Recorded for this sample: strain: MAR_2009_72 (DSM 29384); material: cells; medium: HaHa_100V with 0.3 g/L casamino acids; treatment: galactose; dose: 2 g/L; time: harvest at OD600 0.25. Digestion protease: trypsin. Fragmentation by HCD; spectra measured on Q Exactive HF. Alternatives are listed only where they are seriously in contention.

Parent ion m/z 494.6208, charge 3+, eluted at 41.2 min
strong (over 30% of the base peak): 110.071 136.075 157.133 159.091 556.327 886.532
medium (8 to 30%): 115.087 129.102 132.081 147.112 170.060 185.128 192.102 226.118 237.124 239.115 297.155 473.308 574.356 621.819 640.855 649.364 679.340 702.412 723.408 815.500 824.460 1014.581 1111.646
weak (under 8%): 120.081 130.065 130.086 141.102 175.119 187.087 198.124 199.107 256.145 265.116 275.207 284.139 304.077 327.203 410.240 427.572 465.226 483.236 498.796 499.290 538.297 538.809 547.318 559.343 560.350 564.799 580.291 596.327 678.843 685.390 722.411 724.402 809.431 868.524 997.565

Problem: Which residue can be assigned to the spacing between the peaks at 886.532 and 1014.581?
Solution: Subtraction gives 128.049, which matches the residue mass of glutamine (Q) (128.059).

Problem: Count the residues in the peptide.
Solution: Peptide length = 13 residues.

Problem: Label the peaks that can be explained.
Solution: 147.112: y1 +K; 275.207: y2 +K; 473.308: y4 +PT; 574.356: y5 +T; 702.412: y6 +Q; 815.500: y7 +L; 886.532: y8 +A; 1014.581: y9 +Q; 1111.646: y10 +P; 556.327: y10++; 649.364: y11++ +W; 185.128: b2 +AI; 596.327: b5 +WPQ; 129.102: y1-H2O; 130.086: y1-NH3; 685.390: y6-NH3; 868.524: y8-H2O; 997.565: y9-NH3; 498.796: y9-H2O++; 499.290: y9-NH3++; 547.318: y10-H2O++; 640.855: y11-NH3++; 157.133: a2; 198.124: int. PQ-CO; 199.107: int. TP; 226.118: int. PQ; 256.145: int. WP-CO; 284.139: int. WP; 297.155: int. PQA; 327.203: int. PTK; 410.240: int. PQAL; 483.236: int. WPQA; 538.297: int. PQALQ; 159.091: imm(W)

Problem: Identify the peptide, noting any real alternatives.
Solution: AIWPQALQTPTKK
How sure: 99%

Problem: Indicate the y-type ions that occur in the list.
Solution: y1, y2, y4, y5, y6, y7, y8, y9, y10 and y11.

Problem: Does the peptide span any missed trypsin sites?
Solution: Missed after K12; count 1.

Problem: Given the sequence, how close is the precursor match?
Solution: By calculation the m/z is 494.6207, which means an error of +0.3 ppm.